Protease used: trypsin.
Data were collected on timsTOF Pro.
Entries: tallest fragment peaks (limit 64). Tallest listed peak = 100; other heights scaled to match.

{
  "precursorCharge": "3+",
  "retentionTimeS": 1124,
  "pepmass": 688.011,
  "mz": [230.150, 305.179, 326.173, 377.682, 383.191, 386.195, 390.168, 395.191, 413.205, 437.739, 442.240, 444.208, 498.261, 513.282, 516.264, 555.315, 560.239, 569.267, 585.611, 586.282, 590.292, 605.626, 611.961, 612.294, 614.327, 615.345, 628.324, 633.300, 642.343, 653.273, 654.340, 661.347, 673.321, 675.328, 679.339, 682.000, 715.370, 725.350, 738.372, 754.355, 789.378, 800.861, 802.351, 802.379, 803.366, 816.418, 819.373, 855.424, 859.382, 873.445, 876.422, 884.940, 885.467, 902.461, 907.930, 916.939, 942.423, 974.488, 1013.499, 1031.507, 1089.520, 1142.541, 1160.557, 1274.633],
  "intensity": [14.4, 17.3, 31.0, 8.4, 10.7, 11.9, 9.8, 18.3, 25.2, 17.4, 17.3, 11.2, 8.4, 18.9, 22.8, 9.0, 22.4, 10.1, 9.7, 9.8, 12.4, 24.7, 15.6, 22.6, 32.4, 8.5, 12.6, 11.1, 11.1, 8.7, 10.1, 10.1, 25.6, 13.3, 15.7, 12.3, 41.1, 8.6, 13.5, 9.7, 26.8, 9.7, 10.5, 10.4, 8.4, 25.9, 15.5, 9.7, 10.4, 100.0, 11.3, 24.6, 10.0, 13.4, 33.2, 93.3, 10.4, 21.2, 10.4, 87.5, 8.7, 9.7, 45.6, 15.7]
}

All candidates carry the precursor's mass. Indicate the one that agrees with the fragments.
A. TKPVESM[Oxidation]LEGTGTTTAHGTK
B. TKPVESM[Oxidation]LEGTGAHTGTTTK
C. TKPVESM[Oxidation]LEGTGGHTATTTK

Answer: A

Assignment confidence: 99%
Fragment ions: 230.150 -> b2 | 305.179 -> y3 | 326.173 -> internal PVE | 386.195 -> b7-H2O(2+) | 390.168 -> internal M[Oxidation]LE | 395.191 -> b7(2+) | 413.205 -> internal PVES | 442.240 -> y4 | 513.282 -> y5 | 516.264 -> b9(2+) | 555.315 -> b5 | 560.239 -> internal PVESM[Oxidation] | 586.282 -> b11-H2O(2+) | 614.327 -> y6 | 628.324 -> y13-H2O(2+) | 642.343 -> b6 | 673.321 -> internal PVESM[Oxidation]L | 682.000 -> precursor-H2O(3+) | 715.370 -> y7 | 754.355 -> y15(2+) | 789.378 -> b7 | 802.379 -> b16-NH3(2+) | 816.418 -> y8 | 855.424 -> y9-H2O | 873.445 -> y9 | 884.940 -> y18-CH4SO(2+) | 902.461 -> b8 | 907.930 -> b18(2+) | 916.939 -> y18(2+) | 974.488 -> y10 | 1013.499 -> b9-H2O | 1031.507 -> b9 | 1142.541 -> y12-H2O | 1160.557 -> y12